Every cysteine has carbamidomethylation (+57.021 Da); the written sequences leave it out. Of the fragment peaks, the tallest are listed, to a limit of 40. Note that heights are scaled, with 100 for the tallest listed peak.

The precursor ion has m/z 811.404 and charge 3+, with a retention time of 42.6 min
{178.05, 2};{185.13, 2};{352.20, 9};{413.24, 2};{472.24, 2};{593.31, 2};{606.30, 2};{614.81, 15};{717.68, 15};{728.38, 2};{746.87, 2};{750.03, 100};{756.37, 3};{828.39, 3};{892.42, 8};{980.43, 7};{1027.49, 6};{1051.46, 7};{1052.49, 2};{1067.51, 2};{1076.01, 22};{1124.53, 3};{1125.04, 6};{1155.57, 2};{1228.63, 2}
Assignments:
y22^3: 750.03
y21^2: 1076.01
y21^3: 717.68
y11^2: 614.81
y6^2: 352.20
y16^2: 892.42
y22^2 isotope: 1125.04
y20^2: 1027.49
y22^2: 1124.53
y14^2: 828.39
b2: 185.13
y21-17^2: 1067.51
y13^2: 746.87
y11-17^2: 606.30
Interpretation: IAPPGGGVGAYYTPPSEDFARPGR
P(correct): 90%
Theoretical neutral mass: 2431.1921 Da; Matched intensity: 86%; Bonds covered: 8 of 23; Observed mass: 2431.190 Da; Residues whose order the peaks leave open: I1-A2, G5-V8, G9-A10, Y12-T13, P14-D18, F19-R24

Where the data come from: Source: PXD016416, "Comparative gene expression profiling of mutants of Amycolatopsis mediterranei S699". Species sampled: Amycolatopsis mediterranei S699. Proteome profiling compares wild type Amycolatopsis mediterranei S699 with the mutant DCO#34, which produces 24-desmethylrifamycin B, at 42 h and 96 h of growth to study how rifamycin and its analog are made. A strain that does not produce the analog serves as negative control. Recorded for this sample: material: cells. Digested with trypsin. Analysis was carried out on Q Exactive.